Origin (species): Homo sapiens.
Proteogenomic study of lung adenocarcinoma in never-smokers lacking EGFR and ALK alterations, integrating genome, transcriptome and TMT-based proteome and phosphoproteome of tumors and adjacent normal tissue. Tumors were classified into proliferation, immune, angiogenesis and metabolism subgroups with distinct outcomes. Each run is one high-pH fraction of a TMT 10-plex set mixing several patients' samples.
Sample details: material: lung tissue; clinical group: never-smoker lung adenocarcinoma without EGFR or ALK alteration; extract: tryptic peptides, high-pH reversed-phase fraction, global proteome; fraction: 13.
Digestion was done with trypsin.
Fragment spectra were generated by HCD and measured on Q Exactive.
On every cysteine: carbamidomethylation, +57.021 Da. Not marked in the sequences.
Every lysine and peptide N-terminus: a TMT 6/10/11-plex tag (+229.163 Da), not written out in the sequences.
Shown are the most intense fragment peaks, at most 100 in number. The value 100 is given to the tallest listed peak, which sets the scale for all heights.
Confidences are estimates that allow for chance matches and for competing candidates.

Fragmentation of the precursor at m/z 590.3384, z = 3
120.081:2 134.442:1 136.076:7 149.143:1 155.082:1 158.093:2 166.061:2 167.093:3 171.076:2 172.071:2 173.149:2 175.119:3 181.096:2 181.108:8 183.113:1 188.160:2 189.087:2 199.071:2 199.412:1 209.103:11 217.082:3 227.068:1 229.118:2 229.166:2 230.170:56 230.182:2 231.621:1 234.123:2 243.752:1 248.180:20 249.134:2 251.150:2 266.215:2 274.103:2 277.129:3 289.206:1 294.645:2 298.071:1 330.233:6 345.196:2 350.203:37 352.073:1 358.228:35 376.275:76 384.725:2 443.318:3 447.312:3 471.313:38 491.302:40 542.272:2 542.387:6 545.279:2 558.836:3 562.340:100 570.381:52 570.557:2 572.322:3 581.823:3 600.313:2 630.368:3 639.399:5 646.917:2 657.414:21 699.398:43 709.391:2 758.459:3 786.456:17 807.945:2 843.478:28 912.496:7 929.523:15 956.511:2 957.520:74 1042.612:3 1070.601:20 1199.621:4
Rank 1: QLVSEGNIHADK
Posterior probability: 99%
Mods: only the fixed ones
Theoretical neutral mass: 1767.9885 Da
Intensity explained: 86%
Bond coverage: 11 of 11
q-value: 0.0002
Source protein: Spectrin beta chain, non-erythrocytic 2 (SPTBN2, O15020)
Measured neutral mass: 1767.993 Da
Peak annotations:
| m/z | ion |
|---|---|
| 172.07 | internal GN |
| 181.11 | internal HA-CO |
| 189.09 | internal SE-CO |
| 199.07 | internal SE-H2O |
| 209.10 | internal HA |
| 217.08 | internal SE |
| 230.17 | intact tag |
| 251.15 | internal IH |
| 274.10 | internal SEG |
| 330.23 | a1 |
| 350.20 | y4++ |
| 358.23 | b1 |
| 376.28 | y1 |
| 443.32 | a2 |
| 471.31 | b2 |
| 491.30 | y2 |
| 542.39 | a3 |
| 562.34 | y3 |
| 570.38 | b3 |
| 600.31 | y9++ |
| 639.40 | b4-H2O |
| 657.41 | b4 |
| 699.40 | y4 |
| 758.46 | a5 |
| 786.46 | b5 |
| 843.48 | b6 |
| 929.52 | a7 |
| 957.52 | b7 |
| 1042.61 | a8 |
| 1070.60 | b8 |
| 1199.62 | y9 |